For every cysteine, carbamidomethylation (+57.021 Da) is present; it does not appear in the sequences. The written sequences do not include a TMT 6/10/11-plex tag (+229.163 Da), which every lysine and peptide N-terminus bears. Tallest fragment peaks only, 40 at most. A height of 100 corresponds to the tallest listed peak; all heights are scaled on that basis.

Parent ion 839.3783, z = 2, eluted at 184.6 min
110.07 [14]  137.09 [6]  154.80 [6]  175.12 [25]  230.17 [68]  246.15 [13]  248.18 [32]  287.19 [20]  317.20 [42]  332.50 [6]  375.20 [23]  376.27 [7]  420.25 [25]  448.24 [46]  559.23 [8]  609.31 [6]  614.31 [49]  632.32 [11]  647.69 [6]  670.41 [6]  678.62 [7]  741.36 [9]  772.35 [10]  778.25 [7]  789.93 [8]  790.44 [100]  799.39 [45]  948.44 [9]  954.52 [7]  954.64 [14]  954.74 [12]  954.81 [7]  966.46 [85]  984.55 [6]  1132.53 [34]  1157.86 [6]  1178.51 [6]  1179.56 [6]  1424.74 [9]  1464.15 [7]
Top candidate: SMPS[Phospho]PPPGQDEAR (almost certain)
Elemental formula: C64[13C]4H110N18[15N]O26PS | Error: -0.7 ppm | Bonds covered: 7 of 12 | Precursor neutral mass: 1676.742 Da | Order not shown by the fragments: P3-S4, P7-D10
Assigned peaks: y1 = 175.12, cleaved tag = 230.17, y2 = 246.15, b1 = 317.20, y3 = 375.20, a2 = 420.25, b2 = 448.24, b4-98 = 614.31, y7 = 772.35, y9-18 = 948.44, y9 = 966.46, y11-98 = 1132.53

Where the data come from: Derived from Chlamydomonas reinhardtii. Sample details: method: TMT 6-plex, Q Exactive Plus. Digestion enzyme: trypsin. MS/MS fragmentation: HCD.